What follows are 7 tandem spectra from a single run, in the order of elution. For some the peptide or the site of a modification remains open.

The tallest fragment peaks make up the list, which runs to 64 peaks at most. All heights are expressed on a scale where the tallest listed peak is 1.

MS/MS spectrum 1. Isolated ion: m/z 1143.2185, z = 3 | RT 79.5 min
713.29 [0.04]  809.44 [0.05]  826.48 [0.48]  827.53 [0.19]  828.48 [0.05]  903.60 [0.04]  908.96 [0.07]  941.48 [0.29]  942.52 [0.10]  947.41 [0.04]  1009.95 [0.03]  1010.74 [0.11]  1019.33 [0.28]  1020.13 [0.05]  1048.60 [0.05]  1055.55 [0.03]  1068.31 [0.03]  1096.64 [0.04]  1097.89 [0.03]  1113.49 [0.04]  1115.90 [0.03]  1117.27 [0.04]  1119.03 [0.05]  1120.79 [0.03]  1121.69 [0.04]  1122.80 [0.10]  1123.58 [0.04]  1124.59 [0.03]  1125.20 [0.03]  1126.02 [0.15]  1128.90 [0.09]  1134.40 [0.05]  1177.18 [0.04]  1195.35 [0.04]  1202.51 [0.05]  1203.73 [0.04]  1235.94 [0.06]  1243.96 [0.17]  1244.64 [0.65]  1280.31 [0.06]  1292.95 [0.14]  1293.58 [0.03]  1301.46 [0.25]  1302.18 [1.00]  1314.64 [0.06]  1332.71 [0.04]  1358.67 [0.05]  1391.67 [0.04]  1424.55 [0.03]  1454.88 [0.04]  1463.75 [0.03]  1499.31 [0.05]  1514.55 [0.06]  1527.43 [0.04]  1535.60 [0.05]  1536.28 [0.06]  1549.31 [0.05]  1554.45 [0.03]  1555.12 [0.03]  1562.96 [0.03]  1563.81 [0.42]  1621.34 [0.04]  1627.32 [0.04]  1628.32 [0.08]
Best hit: (cam)-IGIFSENEEVTDRAYTGREFDDLPLAEQR
Probability: 15%
Next best: IGIFSE(cam)NEEVTDRAYTGREFDDLPLAEQR (10%); IGIFSENE(cam)EVTDRAYTGREFDDLPLAEQR (10%)
Ions assigned (first sequence):
713.29 [0.04][y6]  809.44 [0.05][n/a]  826.48 [0.48][y7]  827.53 [0.19][y7 M+1]  828.48 [0.05][n/a]  903.60 [0.04][n/a]  908.96 [0.07][n/a]  941.48 [0.29][y8]  942.52 [0.10][y8 M+1]  947.41 [0.04][b8]  1009.95 [0.03][n/a]  1010.74 [0.11][n/a]  1019.33 [0.28][y17++]  1020.13 [0.05][n/a]  1048.60 [0.05][n/a]  1055.55 [0.03][n/a]  1068.31 [0.03][n/a]  1096.64 [0.04][n/a]  1097.89 [0.03][n/a]  1113.49 [0.04][n/a]  1115.90 [0.03][n/a]  1117.27 [0.04][n/a]  1119.03 [0.05][n/a]  1120.79 [0.03][n/a]  1121.69 [0.04][n/a]  1122.80 [0.10][n/a]  1123.58 [0.04][n/a]  1124.59 [0.03][n/a]  1125.20 [0.03][n/a]  1126.02 [0.15][n/a]  1128.90 [0.09][n/a]  1134.40 [0.05][n/a]  1177.18 [0.04][n/a]  1195.35 [0.04][n/a]  1202.51 [0.05][n/a]  1203.73 [0.04][n/a]  1235.94 [0.06][n/a]  1243.96 [0.17][b21++]  1244.64 [0.65][n/a]  1280.31 [0.06][n/a]  1292.95 [0.14][b22-H2O++ or b22-NH3++]  1293.58 [0.03][n/a]  1301.46 [0.25][b22++]  1302.18 [1.00][n/a]  1314.64 [0.06][y11-H2O]  1332.71 [0.04][y11]  1358.67 [0.05][n/a]  1391.67 [0.04][b12]  1424.55 [0.03][n/a]  1454.88 [0.04][n/a]  1463.75 [0.03][n/a]  1499.31 [0.05][n/a]  1514.55 [0.06][n/a]  1527.43 [0.04][n/a]  1535.60 [0.05][n/a]  1536.28 [0.06][n/a]  1549.31 [0.05][n/a]  1554.45 [0.03][n/a]  1555.12 [0.03][n/a]  1562.96 [0.03][n/a]  1563.81 [0.42][n/a]  1621.34 [0.04][n/a]  1627.32 [0.04][b28++]  1628.32 [0.08][n/a]

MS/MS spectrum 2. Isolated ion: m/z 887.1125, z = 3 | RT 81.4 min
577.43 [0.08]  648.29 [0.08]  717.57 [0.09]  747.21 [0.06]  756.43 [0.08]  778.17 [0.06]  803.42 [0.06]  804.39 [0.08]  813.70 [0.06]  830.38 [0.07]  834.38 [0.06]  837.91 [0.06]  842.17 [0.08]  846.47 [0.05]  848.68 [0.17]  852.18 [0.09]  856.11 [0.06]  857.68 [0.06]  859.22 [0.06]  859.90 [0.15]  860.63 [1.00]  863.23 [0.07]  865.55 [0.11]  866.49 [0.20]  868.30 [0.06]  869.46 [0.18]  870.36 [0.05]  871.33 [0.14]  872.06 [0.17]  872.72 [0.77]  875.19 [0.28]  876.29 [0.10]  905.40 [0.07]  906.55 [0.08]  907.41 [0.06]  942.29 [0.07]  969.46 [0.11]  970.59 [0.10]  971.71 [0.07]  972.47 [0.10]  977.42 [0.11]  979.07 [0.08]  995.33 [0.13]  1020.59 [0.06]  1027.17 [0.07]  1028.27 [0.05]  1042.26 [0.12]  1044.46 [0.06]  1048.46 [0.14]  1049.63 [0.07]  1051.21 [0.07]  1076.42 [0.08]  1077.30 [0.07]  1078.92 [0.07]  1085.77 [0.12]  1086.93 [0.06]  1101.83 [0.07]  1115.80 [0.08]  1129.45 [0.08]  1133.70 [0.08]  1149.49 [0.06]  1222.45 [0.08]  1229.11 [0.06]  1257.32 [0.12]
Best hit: unassigned

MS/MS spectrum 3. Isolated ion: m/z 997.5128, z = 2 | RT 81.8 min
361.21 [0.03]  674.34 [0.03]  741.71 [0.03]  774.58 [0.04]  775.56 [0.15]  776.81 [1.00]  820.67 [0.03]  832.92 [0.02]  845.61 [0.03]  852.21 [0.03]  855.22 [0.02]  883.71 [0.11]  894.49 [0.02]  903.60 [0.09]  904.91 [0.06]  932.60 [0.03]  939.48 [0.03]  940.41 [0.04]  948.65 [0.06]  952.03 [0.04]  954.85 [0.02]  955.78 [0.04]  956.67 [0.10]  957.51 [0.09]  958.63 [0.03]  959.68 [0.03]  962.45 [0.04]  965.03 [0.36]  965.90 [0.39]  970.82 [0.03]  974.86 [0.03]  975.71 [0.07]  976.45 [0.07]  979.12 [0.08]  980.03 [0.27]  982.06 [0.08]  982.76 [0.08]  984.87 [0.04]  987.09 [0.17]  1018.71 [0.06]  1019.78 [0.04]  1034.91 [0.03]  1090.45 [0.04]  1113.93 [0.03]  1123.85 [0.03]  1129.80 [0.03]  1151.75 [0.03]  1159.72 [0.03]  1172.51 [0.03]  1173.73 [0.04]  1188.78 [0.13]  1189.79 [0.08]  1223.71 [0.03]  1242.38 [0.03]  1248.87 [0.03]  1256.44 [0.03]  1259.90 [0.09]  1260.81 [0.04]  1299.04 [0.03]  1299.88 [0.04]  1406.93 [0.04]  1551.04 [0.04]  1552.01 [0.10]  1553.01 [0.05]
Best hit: NLTEEM(ox)AGLDETIAKLTK picked at isotope +1
Probability: 90%
Ions assigned:
361.21 [0.03][y3]  674.34 [0.03][n/a]  741.71 [0.03][n/a]  774.58 [0.04][y7]  775.56 [0.15][n/a]  776.81 [1.00][n/a]  820.67 [0.03][n/a]  832.92 [0.02][n/a]  845.61 [0.03][n/a]  852.21 [0.03][n/a]  855.22 [0.02][n/a]  883.71 [0.11][y16++]  894.49 [0.02][n/a]  903.60 [0.09][y8]  904.91 [0.06][n/a]  932.60 [0.03][n/a]  939.48 [0.03][n/a]  940.41 [0.04][n/a]  948.65 [0.06][n/a]  952.03 [0.04][n/a]  954.85 [0.02][n/a]  955.78 [0.04][n/a]  956.67 [0.10][n/a]  957.51 [0.09][n/a]  958.63 [0.03][n/a]  959.68 [0.03][n/a]  962.45 [0.04][n/a]  965.03 [0.36][n/a]  965.90 [0.39][n/a]  970.82 [0.03][n/a]  974.86 [0.03][n/a]  975.71 [0.07][n/a]  976.45 [0.07][n/a]  979.12 [0.08][n/a]  980.03 [0.27][n/a]  982.06 [0.08][n/a]  982.76 [0.08][n/a]  984.87 [0.04][n/a]  987.09 [0.17][n/a]  1018.71 [0.06][y9]  1019.78 [0.04][y9 M+1]  1034.91 [0.03][n/a]  1090.45 [0.04][b10]  1113.93 [0.03][n/a]  1123.85 [0.03][n/a]  1129.80 [0.03][n/a]  1151.75 [0.03][n/a]  1159.72 [0.03][n/a]  1172.51 [0.03][n/a]  1173.73 [0.04][n/a]  1188.78 [0.13][y11]  1189.79 [0.08][y11 M+1]  1223.71 [0.03][n/a]  1242.38 [0.03][n/a]  1248.87 [0.03][n/a]  1256.44 [0.03][n/a]  1259.90 [0.09][y12]  1260.81 [0.04][y12 M+1]  1299.04 [0.03][n/a]  1299.88 [0.04][n/a]  1406.93 [0.04][y13]  1551.04 [0.04][n/a]  1552.01 [0.10][n/a]  1553.01 [0.05][n/a]

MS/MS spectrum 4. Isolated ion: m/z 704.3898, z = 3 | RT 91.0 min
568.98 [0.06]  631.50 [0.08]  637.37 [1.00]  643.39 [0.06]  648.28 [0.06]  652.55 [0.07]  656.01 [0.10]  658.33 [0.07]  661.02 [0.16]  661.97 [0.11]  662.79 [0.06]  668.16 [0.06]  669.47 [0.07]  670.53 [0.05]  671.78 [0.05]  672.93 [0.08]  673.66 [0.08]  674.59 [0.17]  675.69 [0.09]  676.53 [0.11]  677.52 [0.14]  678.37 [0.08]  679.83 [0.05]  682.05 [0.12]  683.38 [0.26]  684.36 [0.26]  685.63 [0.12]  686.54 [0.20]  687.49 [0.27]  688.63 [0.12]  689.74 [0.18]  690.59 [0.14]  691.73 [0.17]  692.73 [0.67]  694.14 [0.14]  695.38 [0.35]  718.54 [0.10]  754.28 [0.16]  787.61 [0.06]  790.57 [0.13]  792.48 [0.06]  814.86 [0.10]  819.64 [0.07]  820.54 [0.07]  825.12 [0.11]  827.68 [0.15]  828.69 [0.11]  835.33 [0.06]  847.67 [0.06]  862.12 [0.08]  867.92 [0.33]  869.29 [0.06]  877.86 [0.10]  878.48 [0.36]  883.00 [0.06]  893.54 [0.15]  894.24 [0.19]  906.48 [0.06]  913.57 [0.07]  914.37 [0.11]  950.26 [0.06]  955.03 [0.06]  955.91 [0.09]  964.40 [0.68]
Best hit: LATATFAGIENK(cam)FGLYLPK
Probability: 45%
Next best: LATATFAGIE(cam)NKFGLYLPK (15%); LATATFAGIENKFGLYLPK(cam) (5%)
Ions assigned (first sequence):
568.98 [0.06][y9++]  631.50 [0.08][n/a]  637.37 [1.00][n/a]  643.39 [0.06][n/a]  648.28 [0.06][n/a]  652.55 [0.07][n/a]  656.01 [0.10][n/a]  658.33 [0.07][b7-H2O]  661.02 [0.16][n/a]  661.97 [0.11][n/a]  662.79 [0.06][n/a]  668.16 [0.06][n/a]  669.47 [0.07][n/a]  670.53 [0.05][n/a]  671.78 [0.05][n/a]  672.93 [0.08][n/a]  673.66 [0.08][n/a]  674.59 [0.17][n/a]  675.69 [0.09][n/a]  676.53 [0.11][n/a]  677.52 [0.14][n/a]  678.37 [0.08][n/a]  679.83 [0.05][n/a]  682.05 [0.12][n/a]  683.38 [0.26][n/a]  684.36 [0.26][n/a]  685.63 [0.12][n/a]  686.54 [0.20][n/a]  687.49 [0.27][n/a]  688.63 [0.12][n/a]  689.74 [0.18][n/a]  690.59 [0.14][n/a]  691.73 [0.17][n/a]  692.73 [0.67][n/a]  694.14 [0.14][n/a]  695.38 [0.35][n/a]  718.54 [0.10][y12++]  754.28 [0.16][n/a]  787.61 [0.06][n/a]  790.57 [0.13][n/a]  792.48 [0.06][n/a]  814.86 [0.10][n/a]  819.64 [0.07][n/a]  820.54 [0.07][n/a]  825.12 [0.11][n/a]  827.68 [0.15][y14++]  828.69 [0.11][n/a]  835.33 [0.06][n/a]  847.67 [0.06][n/a]  862.12 [0.08][n/a]  867.92 [0.33][n/a]  869.29 [0.06][n/a]  877.86 [0.10][b16++ or y15++]  878.48 [0.36][n/a]  883.00 [0.06][n/a]  893.54 [0.15][n/a]  894.24 [0.19][n/a]  906.48 [0.06][n/a]  913.57 [0.07][y16++]  914.37 [0.11][n/a]  950.26 [0.06][n/a]  955.03 [0.06][n/a]  955.91 [0.09][n/a]  964.40 [0.68][y17++]

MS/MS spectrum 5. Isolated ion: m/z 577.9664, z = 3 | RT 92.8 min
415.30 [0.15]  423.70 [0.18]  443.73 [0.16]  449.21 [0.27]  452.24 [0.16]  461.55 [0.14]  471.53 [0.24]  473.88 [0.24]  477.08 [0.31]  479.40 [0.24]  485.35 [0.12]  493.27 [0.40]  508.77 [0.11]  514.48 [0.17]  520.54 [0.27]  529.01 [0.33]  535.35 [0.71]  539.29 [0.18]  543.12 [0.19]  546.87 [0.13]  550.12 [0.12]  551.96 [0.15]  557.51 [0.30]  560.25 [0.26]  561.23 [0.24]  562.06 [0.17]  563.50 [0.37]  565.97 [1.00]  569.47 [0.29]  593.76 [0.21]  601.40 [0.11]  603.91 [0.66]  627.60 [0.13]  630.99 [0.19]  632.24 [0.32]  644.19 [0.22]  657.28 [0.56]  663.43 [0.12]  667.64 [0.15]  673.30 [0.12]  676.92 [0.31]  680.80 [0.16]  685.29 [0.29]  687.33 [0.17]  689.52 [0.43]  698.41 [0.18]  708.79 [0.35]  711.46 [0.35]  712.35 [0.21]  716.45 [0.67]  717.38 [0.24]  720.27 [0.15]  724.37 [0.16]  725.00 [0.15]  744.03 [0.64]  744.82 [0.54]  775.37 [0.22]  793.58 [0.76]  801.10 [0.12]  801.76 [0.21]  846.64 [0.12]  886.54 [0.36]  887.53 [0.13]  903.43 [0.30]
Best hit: (cam)-NLTEEMAGLDEIIVK
Probability: 30%
Ions assigned:
415.30 [0.15][n/a]  423.70 [0.18][b7++]  443.73 [0.16][n/a]  449.21 [0.27][n/a]  452.24 [0.16][b8++]  461.55 [0.14][n/a]  471.53 [0.24][n/a]  473.88 [0.24][n/a]  477.08 [0.31][n/a]  479.40 [0.24][y9++]  485.35 [0.12][n/a]  493.27 [0.40][n/a]  508.77 [0.11][b9++]  514.48 [0.17][n/a]  520.54 [0.27][n/a]  529.01 [0.33][n/a]  535.35 [0.71][n/a]  539.29 [0.18][n/a]  543.12 [0.19][n/a]  546.87 [0.13][n/a]  550.12 [0.12][n/a]  551.96 [0.15][n/a]  557.51 [0.30][b10-H2O++]  560.25 [0.26][n/a]  561.23 [0.24][n/a]  562.06 [0.17][n/a]  563.50 [0.37][n/a]  565.97 [1.00][n/a]  569.47 [0.29][n/a]  593.76 [0.21][n/a]  601.40 [0.11][y5]  603.91 [0.66][n/a]  627.60 [0.13][n/a]  630.99 [0.19][b11++]  632.24 [0.32][n/a]  644.19 [0.22][b5]  657.28 [0.56][n/a]  663.43 [0.12][n/a]  667.64 [0.15][n/a]  673.30 [0.12][n/a]  676.92 [0.31][n/a]  680.80 [0.16][n/a]  685.29 [0.29][n/a]  687.33 [0.17][b12++]  689.52 [0.43][n/a]  698.41 [0.18][n/a]  708.79 [0.35][n/a]  711.46 [0.35][n/a]  712.35 [0.21][n/a]  716.45 [0.67][y6]  717.38 [0.24][y6 M+1]  720.27 [0.15][n/a]  724.37 [0.16][y13++]  725.00 [0.15][n/a]  744.03 [0.64][b13++]  744.82 [0.54][n/a]  775.37 [0.22][b6]  793.58 [0.76][b14++]  801.10 [0.12][n/a]  801.76 [0.21][n/a]  846.64 [0.12][n/a]  886.54 [0.36][y8]  887.53 [0.13][y8 M+1]  903.43 [0.30][b8]

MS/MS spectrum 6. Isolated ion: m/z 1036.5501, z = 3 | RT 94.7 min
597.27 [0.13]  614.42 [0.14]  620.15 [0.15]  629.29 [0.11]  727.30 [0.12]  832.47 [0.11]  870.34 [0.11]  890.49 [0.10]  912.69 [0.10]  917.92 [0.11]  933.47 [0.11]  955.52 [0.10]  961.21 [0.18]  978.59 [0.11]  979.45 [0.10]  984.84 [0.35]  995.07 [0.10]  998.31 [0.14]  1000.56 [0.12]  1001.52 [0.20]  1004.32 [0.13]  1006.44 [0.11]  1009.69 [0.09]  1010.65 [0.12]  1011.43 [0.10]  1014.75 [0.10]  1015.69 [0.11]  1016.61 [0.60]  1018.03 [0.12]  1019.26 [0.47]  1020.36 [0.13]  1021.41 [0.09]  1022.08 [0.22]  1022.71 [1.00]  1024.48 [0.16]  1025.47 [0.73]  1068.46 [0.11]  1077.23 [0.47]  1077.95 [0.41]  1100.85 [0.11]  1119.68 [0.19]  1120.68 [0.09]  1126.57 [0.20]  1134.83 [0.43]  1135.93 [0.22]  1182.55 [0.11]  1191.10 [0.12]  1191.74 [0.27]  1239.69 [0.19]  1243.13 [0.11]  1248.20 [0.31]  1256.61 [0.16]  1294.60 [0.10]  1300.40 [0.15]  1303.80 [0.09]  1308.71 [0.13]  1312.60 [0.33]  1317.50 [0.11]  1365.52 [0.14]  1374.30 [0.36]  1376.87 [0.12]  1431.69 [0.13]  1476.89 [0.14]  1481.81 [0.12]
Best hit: (cam)-VAEQELLDASERVQLLHTQNTSLINTK
Probability: 15%
Next best: VAE(cam)QELLDASERVQLLHTQNTSLINTK (15%); VAEQE(cam)LLDASERVQLLHTQNTSLINTK (5%)
Ions assigned (first sequence):
597.27 [0.13][b5-NH3]  614.42 [0.14][b5]  620.15 [0.15][n/a]  629.29 [0.11][n/a]  727.30 [0.12][b6]  832.47 [0.11][n/a]  870.34 [0.11][b15++]  890.49 [0.10][y8]  912.69 [0.10][n/a]  917.92 [0.11][n/a]  933.47 [0.11][y16++]  955.52 [0.10][b8]  961.21 [0.18][n/a]  978.59 [0.11][n/a]  979.45 [0.10][n/a]  984.84 [0.35][y26+++]  995.07 [0.10][b17++]  998.31 [0.14][y17++]  1000.56 [0.12][y9-H2O]  1001.52 [0.20][y9-NH3]  1004.32 [0.13][n/a]  1006.44 [0.11][n/a]  1009.69 [0.09][n/a]  1010.65 [0.12][n/a]  1011.43 [0.10][n/a]  1014.75 [0.10][n/a]  1015.69 [0.11][n/a]  1016.61 [0.60][n/a]  1018.03 [0.12][n/a]  1019.26 [0.47][n/a]  1020.36 [0.13][n/a]  1021.41 [0.09][n/a]  1022.08 [0.22][n/a]  1022.71 [1.00][n/a]  1024.48 [0.16][n/a]  1025.47 [0.73][n/a]  1068.46 [0.11][n/a]  1077.23 [0.47][y19++]  1077.95 [0.41][n/a]  1100.85 [0.11][n/a]  1119.68 [0.19][y10]  1120.68 [0.09][y10 M+1]  1126.57 [0.20][n/a]  1134.83 [0.43][y20++]  1135.93 [0.22][n/a]  1182.55 [0.11][n/a]  1191.10 [0.12][y21++]  1191.74 [0.27][n/a]  1239.69 [0.19][n/a]  1243.13 [0.11][n/a]  1248.20 [0.31][n/a]  1256.61 [0.16][y11]  1294.60 [0.10][n/a]  1300.40 [0.15][n/a]  1303.80 [0.09][n/a]  1308.71 [0.13][n/a]  1312.60 [0.33][y23++]  1317.50 [0.11][b23++]  1365.52 [0.14][n/a]  1374.30 [0.36][n/a]  1376.87 [0.12][n/a]  1431.69 [0.13][n/a]  1476.89 [0.14][n/a]  1481.81 [0.12][n/a]

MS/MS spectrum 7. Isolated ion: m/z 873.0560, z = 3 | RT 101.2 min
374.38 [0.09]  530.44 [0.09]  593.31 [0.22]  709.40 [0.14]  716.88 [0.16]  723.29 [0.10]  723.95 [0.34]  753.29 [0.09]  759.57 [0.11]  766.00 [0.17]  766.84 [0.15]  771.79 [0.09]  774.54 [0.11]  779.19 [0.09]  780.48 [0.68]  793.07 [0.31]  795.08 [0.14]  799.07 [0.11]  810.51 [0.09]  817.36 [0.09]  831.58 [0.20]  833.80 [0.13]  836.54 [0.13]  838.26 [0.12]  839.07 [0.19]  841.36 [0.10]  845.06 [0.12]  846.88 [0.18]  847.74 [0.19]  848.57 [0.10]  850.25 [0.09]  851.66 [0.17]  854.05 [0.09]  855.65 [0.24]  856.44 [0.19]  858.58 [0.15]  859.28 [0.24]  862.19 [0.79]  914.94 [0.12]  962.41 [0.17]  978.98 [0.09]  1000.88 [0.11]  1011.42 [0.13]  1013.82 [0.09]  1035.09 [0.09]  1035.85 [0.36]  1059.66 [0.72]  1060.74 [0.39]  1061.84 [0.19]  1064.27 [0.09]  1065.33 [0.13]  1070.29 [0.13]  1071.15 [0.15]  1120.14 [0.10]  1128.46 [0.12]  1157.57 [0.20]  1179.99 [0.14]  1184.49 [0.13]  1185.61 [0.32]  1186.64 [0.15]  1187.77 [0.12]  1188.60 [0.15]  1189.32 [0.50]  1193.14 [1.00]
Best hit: AYEDAAEEFHPYIPFFATFDSK and a sodium ion in place of a proton (+21.982 Da), position not fixed by the fragments
Probability: 40%
Ions assigned:
374.38 [0.09][n/a]  530.44 [0.09][n/a]  593.31 [0.22][b10++ or a6]  709.40 [0.14][n/a]  716.88 [0.16][y12++]  723.29 [0.10][b12++]  723.95 [0.34][n/a]  753.29 [0.09][n/a]  759.57 [0.11][n/a]  766.00 [0.17][n/a]  766.84 [0.15][n/a]  771.79 [0.09][n/a]  774.54 [0.11][n/a]  779.19 [0.09][n/a]  780.48 [0.68][n/a]  793.07 [0.31][n/a]  795.08 [0.14][n/a]  799.07 [0.11][n/a]  810.51 [0.09][n/a]  817.36 [0.09][n/a]  831.58 [0.20][n/a]  833.80 [0.13][n/a]  836.54 [0.13][n/a]  838.26 [0.12][n/a]  839.07 [0.19][n/a]  841.36 [0.10][n/a]  845.06 [0.12][n/a]  846.88 [0.18][n/a]  847.74 [0.19][n/a]  848.57 [0.10][n/a]  850.25 [0.09][n/a]  851.66 [0.17][n/a]  854.05 [0.09][n/a]  855.65 [0.24][n/a]  856.44 [0.19][n/a]  858.58 [0.15][n/a]  859.28 [0.24][y14++]  862.19 [0.79][n/a]  914.94 [0.12][n/a]  962.41 [0.17][y8]  978.98 [0.09][n/a]  1000.88 [0.11][n/a]  1011.42 [0.13][b17++]  1013.82 [0.09][n/a]  1035.09 [0.09][n/a]  1035.85 [0.36][n/a]  1059.66 [0.72][y9]  1060.74 [0.39][y9 M+1]  1061.84 [0.19][n/a]  1064.27 [0.09][n/a]  1065.33 [0.13][n/a]  1070.29 [0.13][y18++]  1071.15 [0.15][n/a]  1120.14 [0.10][n/a]  1128.46 [0.12][n/a]  1157.57 [0.20][n/a]  1179.99 [0.14][n/a]  1184.49 [0.13][n/a]  1185.61 [0.32][b10]  1186.64 [0.15][b10 M+1]  1187.77 [0.12][n/a]  1188.60 [0.15][n/a]  1189.32 [0.50][n/a]  1193.14 [1.00][n/a]

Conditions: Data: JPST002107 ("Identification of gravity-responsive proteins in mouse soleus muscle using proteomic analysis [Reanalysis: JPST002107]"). The sample comes from Mus musculus. Experimental condition: strain: C57BL/6J; material: soleus muscle; treatment: hindlimb unloading. Proteins were digested with trypsin. Mass spectrometer: LTQ Orbitrap Elite. Low-resolution MS/MS; allow 0.5 m/z on fragment masses.